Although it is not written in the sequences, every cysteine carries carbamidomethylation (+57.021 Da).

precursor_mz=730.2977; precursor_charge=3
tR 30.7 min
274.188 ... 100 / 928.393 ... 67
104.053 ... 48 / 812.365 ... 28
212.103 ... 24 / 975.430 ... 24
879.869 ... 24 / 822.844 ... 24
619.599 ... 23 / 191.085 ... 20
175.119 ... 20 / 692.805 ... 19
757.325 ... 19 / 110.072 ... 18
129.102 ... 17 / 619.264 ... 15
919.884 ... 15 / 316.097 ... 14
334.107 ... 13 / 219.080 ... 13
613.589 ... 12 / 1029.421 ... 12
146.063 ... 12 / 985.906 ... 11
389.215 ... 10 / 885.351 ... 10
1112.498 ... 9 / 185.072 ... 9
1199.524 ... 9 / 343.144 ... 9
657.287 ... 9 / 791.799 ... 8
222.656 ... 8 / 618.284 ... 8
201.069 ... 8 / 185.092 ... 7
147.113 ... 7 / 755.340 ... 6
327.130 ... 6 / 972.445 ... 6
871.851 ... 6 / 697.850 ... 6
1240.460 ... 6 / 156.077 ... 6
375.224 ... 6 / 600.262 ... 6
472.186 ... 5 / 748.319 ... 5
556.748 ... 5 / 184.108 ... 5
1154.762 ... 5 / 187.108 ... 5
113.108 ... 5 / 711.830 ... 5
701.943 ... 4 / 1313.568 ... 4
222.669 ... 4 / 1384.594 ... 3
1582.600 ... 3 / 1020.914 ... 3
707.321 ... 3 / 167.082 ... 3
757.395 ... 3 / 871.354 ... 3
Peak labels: 175.119 = y1, 274.188 = y2, 389.215 = y3, 618.284 = y5, 755.340 = y6, 812.365 = y7, 975.430 = y8, 1112.498 = y9, 556.748 = y9^2, 1199.524 = y10, 600.262 = y10^2, 1313.568 = y11, 657.287 = y11^2, 1384.594 = y12, 692.805 = y12^2, 757.325 = y13^2, 822.844 = y14^2, 879.869 = y15^2, 928.393 = y16^2, 619.264 = y16^3, 985.906 = y17^2, 1029.421 = y18^2, 219.080 = b2, 334.107 = b3, 748.319 = y13-H2O^2, 871.354 = y15-NH3^2, 919.884 = y16-NH3^2, 1020.914 = y18-NH3^2, 201.069 = b2-H2O, 316.097 = b3-H2O, 191.085 = a2, 184.108 = internal PN-CO, 212.103 = internal PN, 327.130 = internal DPN, 343.144 = internal PNM, 472.186 = internal PNME, 104.053 = M immonium, 110.072 = H immonium, 619.599 = y16^3 M+1
Peptide: MSDPNMEANSHYGHNDDVR
Confidence: 0.99
Elemental formula: C87H129N29O34S2; Precursor error: +0.7 ppm; Explained intensity: 80%; Bonds covered: 17 of 18; From protein: Platelet endothelial cell adhesion molecule (PECAM1, P16284); Location: 652-670; Precursor neutral mass: 2187.871 Da

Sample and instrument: Organism: Homo sapiens. The sample: material: kidney tissue; method: LC-MS/MS, Q Exactive HF. Enzymatic digestion was performed using trypsin. Ions fragmented via HCD.